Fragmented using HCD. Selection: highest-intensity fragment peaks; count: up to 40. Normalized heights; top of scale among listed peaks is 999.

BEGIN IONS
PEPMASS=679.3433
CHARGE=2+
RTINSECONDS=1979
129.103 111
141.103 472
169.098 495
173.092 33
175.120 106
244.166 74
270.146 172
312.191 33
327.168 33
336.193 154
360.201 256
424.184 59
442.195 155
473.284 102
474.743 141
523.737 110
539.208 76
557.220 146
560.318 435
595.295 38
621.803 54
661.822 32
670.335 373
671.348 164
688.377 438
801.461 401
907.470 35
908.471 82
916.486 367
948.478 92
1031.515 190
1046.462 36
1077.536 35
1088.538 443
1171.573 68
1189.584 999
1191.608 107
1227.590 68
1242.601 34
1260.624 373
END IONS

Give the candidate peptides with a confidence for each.
PATGDDLQSLGQR
Chance of being right: 99%

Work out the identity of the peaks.
141.103 a2
169.098 b2
173.092 int AT
175.120 y1
270.146 b3
327.168 b4
360.201 y3
424.184 b5-H2O
442.195 b5
473.284 y4
539.208 b6-H2O
557.220 b6
560.318 y5
595.295 y11(2+)
670.335 precursor-H2O(2+)
671.348 y6-NH3
688.377 y6
801.461 y7
916.486 y8
1031.515 y9
1088.538 y10
1171.573 y11-H2O
1189.584 y11
1242.601 y12-H2O
1260.624 y12

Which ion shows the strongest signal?
Identity of m/z 1189.584: y11 - the last 11 residues (TGDDLQSLGQR), charge 1+.

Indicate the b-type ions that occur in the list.
b2, b3, b4, b5 and b6.

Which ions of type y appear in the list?
y1, y3, y4, y5, y6, y7, y8, y9, y10, y11 and y12.